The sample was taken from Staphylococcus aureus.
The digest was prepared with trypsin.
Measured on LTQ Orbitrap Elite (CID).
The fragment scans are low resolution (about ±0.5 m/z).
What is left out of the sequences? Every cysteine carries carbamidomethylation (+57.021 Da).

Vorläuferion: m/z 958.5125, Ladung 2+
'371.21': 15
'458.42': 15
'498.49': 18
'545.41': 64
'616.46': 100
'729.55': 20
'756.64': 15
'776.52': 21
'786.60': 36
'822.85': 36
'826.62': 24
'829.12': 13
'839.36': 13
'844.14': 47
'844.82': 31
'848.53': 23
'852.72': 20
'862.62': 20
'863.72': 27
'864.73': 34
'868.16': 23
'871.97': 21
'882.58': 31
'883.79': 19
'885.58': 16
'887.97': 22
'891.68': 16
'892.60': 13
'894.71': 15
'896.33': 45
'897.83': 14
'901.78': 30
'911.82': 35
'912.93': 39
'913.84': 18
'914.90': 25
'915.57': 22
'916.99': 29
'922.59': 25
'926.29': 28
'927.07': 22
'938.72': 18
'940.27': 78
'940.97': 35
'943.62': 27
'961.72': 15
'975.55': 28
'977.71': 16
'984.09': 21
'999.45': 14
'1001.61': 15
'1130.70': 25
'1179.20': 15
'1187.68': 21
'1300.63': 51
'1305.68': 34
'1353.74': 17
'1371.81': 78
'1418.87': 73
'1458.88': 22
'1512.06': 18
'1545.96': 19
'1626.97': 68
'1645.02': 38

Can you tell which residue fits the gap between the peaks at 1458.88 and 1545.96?
The spacing of 87.08 matches serine (S), whose residue mass is 87.03.

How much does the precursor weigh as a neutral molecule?
The value is 1915.010 Da, the product of (m/z − 1.00728) and 2.

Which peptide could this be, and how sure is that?
TALLVLDM[Oxidation]QEGIASSVPR (very strong)

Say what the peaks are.
y3 (371.21), y4 (458.42), b5 (498.49), y5 (545.41), y6 (616.46), y7 (729.55), y8 (786.60), y16-H2O^2 (863.72), y9 (915.57), b9 (1001.61), b10 (1130.70), b11 (1187.68), b12 (1300.63), y12 (1305.68), b13-H2O (1353.74), b13 (1371.81), y13 (1418.87), b14 (1458.88), b15 (1545.96), b16-H2O (1626.97), b16 (1645.02)

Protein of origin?
N-carbamoylsarcosine amidase (NCTC7972_01985, A0A8G2I312), residues 5 to 22; it is shared, with other genes numbering 3.

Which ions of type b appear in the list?
b5, b9, b10, b11, b12, b13, b14, b15 and b16.

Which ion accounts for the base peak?
Ion: y6. m/z: 616.46. Corresponds to the last 6 residues (ASSVPR), charge 1+.